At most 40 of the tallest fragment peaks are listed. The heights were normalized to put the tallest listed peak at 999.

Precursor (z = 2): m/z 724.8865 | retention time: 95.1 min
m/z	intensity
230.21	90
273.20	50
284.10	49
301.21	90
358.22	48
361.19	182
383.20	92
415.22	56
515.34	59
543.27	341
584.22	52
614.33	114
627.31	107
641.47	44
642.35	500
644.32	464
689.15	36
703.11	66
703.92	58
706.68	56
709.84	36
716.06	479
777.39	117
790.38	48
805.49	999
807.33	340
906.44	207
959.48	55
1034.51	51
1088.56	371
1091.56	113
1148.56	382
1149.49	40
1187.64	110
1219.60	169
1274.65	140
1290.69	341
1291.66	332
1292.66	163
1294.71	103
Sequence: [TMT6plex]-AGGQVYPGEVSR
Certainty: 99%
Chemical formula: C60[13C]4H102N17[15N]O20
Cleavages seen: 10 of 11
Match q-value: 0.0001
Species: Rattus norvegicus
Measured neutral mass: 1447.758 Da
Stretches of unproven order: P7-G8
Fragment assignments:
mz,ion
273.20,a1
301.21,b1
358.22,b2
361.19,y3
415.22,b3
515.34,a4
543.27,b4
614.33,a5
627.31,y6-NH3
642.35,b5
644.32,y6
716.06,parent-H2O^2
777.39,a6
790.38,y7-NH3
805.49,b6
807.33,y7
906.44,y8
959.48,b8
1034.51,y9
1088.56,b9
1091.56,y10
1148.56,y11
1149.49,y11 iso1
1187.64,b10
1274.65,b11

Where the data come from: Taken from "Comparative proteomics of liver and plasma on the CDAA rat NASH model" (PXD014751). Sample origin: Rattus norvegicus. Conditions of this sample: strain: Han Wistar (RjHan:WI); time: 12 weeks on diet; diet: CDAA and CSAA animals mixed in one TMT plex. Proteins were proteolysed with trypsin. Instrument = Orbitrap Fusion Lumos; fragmentation = CID. MS2 resolution: low (0.5 m/z tolerance).